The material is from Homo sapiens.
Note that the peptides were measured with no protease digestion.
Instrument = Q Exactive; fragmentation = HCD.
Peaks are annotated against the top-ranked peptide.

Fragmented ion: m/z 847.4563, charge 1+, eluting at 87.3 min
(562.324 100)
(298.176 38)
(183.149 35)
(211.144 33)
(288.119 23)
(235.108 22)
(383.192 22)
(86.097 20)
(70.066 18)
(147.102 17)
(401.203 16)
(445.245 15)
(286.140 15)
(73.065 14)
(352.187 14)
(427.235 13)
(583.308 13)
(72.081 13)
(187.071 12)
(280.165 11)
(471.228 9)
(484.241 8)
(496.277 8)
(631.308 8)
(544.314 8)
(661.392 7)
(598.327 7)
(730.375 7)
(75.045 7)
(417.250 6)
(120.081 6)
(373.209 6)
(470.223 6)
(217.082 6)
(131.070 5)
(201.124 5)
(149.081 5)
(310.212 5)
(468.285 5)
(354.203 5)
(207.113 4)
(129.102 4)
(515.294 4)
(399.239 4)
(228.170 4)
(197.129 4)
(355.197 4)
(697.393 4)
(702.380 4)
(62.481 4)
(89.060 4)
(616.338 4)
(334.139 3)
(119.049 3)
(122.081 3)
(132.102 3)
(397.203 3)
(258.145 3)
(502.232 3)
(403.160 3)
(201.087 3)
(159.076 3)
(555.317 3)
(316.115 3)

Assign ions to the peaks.
- y3, 352.19
- y5, 562.32
- y6, 661.39
- b2, 187.07
- b3, 286.14
- b4, 383.19
- b5, 496.28
- b6, 583.31
- b7, 730.38
- y5-H2O, 544.31
- a2, 159.08
- a3, 258.15
- a4, 355.20
- a5, 468.29
- a6, 555.32
- a7, 702.38
- int(PIS-H2O), 280.17
- int(PIS), 298.18
- int(VPI), 310.21
- int(PISF), 445.25
- Imm-P, 70.07
- Imm-V, 72.08
- Imm-L/I, 86.10
- Imm-F, 120.08

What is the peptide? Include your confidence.
GEVPISFV 99%

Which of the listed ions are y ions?
y3, y5 and y6.